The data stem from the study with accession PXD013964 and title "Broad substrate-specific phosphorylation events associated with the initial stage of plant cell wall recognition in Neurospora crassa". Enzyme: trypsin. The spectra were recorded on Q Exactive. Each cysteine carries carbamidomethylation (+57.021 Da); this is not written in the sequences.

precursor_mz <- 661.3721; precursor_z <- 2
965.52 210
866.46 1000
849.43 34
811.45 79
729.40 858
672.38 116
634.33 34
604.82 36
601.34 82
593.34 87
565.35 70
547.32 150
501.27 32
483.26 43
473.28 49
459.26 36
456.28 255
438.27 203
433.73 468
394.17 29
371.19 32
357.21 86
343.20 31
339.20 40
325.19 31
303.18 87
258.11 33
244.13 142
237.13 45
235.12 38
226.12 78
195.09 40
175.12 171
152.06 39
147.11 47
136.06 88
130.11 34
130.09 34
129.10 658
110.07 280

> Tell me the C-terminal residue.
R = arginine.

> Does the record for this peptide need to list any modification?
No, there is none to report.

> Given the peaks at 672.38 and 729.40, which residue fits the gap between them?
For a gap of 57.02, the match is glycine (G), with residue mass 57.02.

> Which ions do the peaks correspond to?
175.12 [y1 +R] | 303.18 [y3 +AG] | 473.28 [y5 +AV] | 601.34 [y6 +Q] | 672.38 [y7 +A] | 729.40 [y8 +G] | 866.46 [y9 +H] | 433.73 [y9²⁺] | 965.52 [y10 +V] | 483.26 [y10²⁺] | 547.32 [y11²⁺ +K] | 604.82 [y12²⁺ +D] | 357.21 [b3 +IDK] | 456.28 [b4 +V] | 593.34 [b5 +H] | 849.43 [y9-NH3] | 339.20 [b3-H2O] | 438.27 [b4-H2O] | 565.35 [a5] | 195.09 [internal HG] | 237.13 [internal VH] | 244.13 [internal DK] | 343.20 [internal DKV] | 110.07 [imm(H)]

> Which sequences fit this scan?
IDKVHGAQAVAGR - 0.99

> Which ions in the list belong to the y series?
y1, y3, y5, y6, y7, y8, y9, y10, y11 and y12.

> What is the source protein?
EBP domain-containing protein (NCU03752, Q1K7C1), residues 108 to 120.

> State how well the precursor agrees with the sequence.
Taking 661.3704 as the calculated m/z, the error equals +2.6 ppm.

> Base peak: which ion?
m/z 866.46 corresponds to y9, i.e. the last 9 residues (HGAQAVAGR), charge 1+.